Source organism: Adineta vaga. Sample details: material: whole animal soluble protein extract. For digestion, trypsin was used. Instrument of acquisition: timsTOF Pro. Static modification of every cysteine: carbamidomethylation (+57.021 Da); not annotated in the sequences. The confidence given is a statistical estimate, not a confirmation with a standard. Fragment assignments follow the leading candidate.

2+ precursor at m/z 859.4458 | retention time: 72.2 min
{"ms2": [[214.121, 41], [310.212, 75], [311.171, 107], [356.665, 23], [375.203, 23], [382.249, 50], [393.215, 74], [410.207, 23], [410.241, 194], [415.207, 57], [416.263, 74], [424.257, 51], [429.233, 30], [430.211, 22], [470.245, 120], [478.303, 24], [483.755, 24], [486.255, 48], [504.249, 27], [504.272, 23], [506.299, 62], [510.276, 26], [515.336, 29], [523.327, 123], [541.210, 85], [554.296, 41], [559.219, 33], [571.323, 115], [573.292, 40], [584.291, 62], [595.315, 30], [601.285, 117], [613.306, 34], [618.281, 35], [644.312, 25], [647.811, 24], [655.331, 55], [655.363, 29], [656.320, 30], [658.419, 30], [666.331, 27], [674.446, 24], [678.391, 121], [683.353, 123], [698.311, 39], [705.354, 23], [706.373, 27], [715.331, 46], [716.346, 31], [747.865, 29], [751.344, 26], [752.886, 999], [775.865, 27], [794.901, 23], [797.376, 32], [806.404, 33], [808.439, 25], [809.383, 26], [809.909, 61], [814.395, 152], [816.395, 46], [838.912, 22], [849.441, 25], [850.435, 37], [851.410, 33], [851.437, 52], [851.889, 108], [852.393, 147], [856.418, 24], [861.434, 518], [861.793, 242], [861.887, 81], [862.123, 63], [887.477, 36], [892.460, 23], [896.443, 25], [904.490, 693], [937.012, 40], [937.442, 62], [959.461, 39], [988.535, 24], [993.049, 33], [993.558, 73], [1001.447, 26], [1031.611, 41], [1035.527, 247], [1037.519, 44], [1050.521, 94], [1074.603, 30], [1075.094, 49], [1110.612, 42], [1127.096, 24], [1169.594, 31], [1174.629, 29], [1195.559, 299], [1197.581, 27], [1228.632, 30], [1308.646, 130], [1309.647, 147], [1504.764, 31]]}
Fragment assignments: b2 at 214.121; internal-PVL at 310.212; b3 at 311.171; b4-NH3 at 393.215; b4 at 410.241; y3 at 416.263; internal-NPVL at 424.257; internal-PVLC at 470.245; b5-NH3 at 506.299; y4 at 515.336; b5 at 523.327; internal-PVLCM at 601.285; a6 at 655.363; b6-NH3 at 666.331; y5 at 678.391; b6 at 683.353; y12++ at 752.886; b7-NH3 at 797.376; y13++ at 809.909; b7 at 814.395; prec-H2O++ at 850.435; y7-NH3 at 887.477; y7 at 904.490; y8 at 1035.527; y9 at 1195.559; y10 at 1308.646; y10 isotope at 1309.647; y12 at 1504.764
Plausible peptides:
- VNPVLCMPEYVIQR [very strong]
Mods: only the fixed ones
Calculated mass: 1716.8691 Da
Precursor error: +4.6 ppm
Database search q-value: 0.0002
Termini: one end was not made by the enzyme